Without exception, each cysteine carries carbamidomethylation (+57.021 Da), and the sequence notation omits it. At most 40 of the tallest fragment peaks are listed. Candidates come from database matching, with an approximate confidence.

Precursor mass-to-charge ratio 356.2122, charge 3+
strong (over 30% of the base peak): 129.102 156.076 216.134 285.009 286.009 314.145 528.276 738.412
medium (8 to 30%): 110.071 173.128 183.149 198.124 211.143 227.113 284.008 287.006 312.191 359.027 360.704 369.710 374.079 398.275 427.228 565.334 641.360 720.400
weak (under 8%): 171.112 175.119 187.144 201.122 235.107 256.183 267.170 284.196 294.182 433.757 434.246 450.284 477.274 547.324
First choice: LSKPLTLSAH
Confidence in the match: 0.99
Modifications: none
Formula: C48H83N13O14
Mass error: -3.3 ppm
Share of listed intensity explained: 57%
Bond coverage: 9 of 9
Protein: Transmembrane protease serine 13 (TMPRSS13, Q9BYE2)
Residues: 420-429
Observed mass: 1065.615 Da
Order not fixed by the main ion series: none
Peak annotations:
156.076  y1
227.113  y2
314.145  y3
427.228  y4
528.276  y5
641.360  y6
738.412  y7
369.710  y7²⁺
433.757  y8²⁺
477.274  y9²⁺
201.122  b2
720.400  y7-H2O
360.704  y7-H2O²⁺
312.191  b3-NH3
173.128  a2
183.149  int PL-CO
198.124  int SK-H2O
211.143  int PL
216.134  int SK
110.071  Imm-H

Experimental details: The sample was sourced from Homo sapiens. Fragmentation: HCD.